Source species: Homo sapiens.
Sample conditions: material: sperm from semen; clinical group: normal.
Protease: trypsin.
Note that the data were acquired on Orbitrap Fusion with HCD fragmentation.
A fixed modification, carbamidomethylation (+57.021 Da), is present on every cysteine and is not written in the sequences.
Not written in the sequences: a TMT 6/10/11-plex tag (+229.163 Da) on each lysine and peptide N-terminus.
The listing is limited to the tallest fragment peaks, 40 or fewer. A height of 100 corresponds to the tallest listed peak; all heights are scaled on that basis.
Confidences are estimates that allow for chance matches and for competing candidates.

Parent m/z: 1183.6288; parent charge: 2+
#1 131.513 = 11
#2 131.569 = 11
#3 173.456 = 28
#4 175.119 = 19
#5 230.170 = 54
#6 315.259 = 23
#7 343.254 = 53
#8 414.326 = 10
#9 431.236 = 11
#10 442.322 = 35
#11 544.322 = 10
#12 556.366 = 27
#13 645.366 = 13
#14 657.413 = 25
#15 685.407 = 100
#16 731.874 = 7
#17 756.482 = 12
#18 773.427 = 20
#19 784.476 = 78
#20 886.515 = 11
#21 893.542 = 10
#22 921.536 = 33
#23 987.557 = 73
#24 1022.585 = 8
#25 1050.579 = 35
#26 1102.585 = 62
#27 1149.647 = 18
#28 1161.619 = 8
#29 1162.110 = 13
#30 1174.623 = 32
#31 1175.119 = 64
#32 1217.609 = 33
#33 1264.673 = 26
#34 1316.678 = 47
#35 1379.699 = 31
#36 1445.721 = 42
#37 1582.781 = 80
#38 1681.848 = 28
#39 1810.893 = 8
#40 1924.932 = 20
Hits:
1) LVNEVHEVDDTIQTLQQR (confident)
Elemental formula: C98[13C]4H169N28[15N]O35; Theoretical neutral mass: 2365.2440 Da; Precursor error: -0.4 ppm; Intensity explained: 94%; Source protein: Tektin-3 (TEKT3, Q9BXF9); Taxon: Homo sapiens; Neutral mass: 2365.243 Da
Ion assignments:
| m/z | ion |
|---|---|
| 175.119 | y1 |
| 230.170 | whole tag |
| 315.259 | a1 |
| 343.254 | b1 |
| 414.326 | a2 |
| 431.236 | y3 |
| 442.322 | b2 |
| 544.322 | y4 |
| 556.366 | b3 |
| 645.366 | y5 |
| 657.413 | a4 |
| 685.407 | b4 |
| 731.874 | b11-18(2+) |
| 756.482 | a5 |
| 773.427 | y6 |
| 784.476 | b5 |
| 886.515 | y7 |
| 893.542 | a6 |
| 921.536 | b6 |
| 987.557 | y8 |
| 1022.585 | a7 |
| 1050.579 | b7 |
| 1102.585 | y9 |
| 1149.647 | b8 |
| 1174.623 | prec-18(2+) |
| 1175.119 | prec-17(2+) |
| 1217.609 | y10 |
| 1264.673 | b9 |
| 1316.678 | y11 |
| 1379.699 | b10 |
| 1445.721 | y12 |
| 1582.781 | y13 |
| 1681.848 | y14 |
| 1810.893 | y15 |
| 1924.932 | y16 |